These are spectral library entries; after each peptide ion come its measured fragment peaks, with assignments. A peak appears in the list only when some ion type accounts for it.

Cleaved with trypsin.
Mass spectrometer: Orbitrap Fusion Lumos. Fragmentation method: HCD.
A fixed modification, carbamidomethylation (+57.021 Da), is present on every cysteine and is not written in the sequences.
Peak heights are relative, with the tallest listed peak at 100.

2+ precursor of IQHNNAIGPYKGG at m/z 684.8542
110.072 79 H immonium
136.076 38 Y immonium
225.124 33 b2-NH3
242.151 39 b2
261.156 97 y3
379.210 44 b3
564.285 80 y11++
578.295 100 y6
678.334 63 b6
791.417 58 b7
848.438 44 b8
990.502 42 y10
1127.561 53 y11
How sure: very high, 99%

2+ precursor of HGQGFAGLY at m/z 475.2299
84.045 3 Q-NH3 immonium
86.097 100 L/I immonium
110.072 10 H immonium
120.081 19 F immonium
136.076 47 Y immonium
143.119 11 internal GL-CO
171.114 3 internal GL
182.082 65 y1
195.089 3 b2
264.123 2 b5++
295.167 5 y2
299.642 7 b6++
323.148 2 b3
328.153 3 b7++
380.169 4 b4
499.244 3 a5
527.239 11 b5
570.281 2 a6
598.275 6 b6
627.302 5 a7
637.287 9 b7-H2O
655.297 46 b7
740.386 12 a8
750.371 4 b8-H2O
768.381 17 b8
How sure: very high, 99%

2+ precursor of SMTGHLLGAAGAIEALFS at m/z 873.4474
110.072 10 H immonium
120.081 68 F immonium
235.109 9 y2-H2O
253.119 34 y2
313.188 17 internal LGAA
314.172 29 internal AIE
498.752 22 b11++
525.266 15 b12-H2O++
534.270 38 b12++
590.813 16 b13++
627.293 14 b6
655.334 32 b14++
690.852 10 b15++
740.377 13 b7
868.438 25 b9
939.475 23 b10
996.495 21 b11
1067.532 100 b12
1180.619 10 b13
1181.613 11 b13 iso1
1309.661 11 b14
1380.696 18 b15
How sure: very high, 99%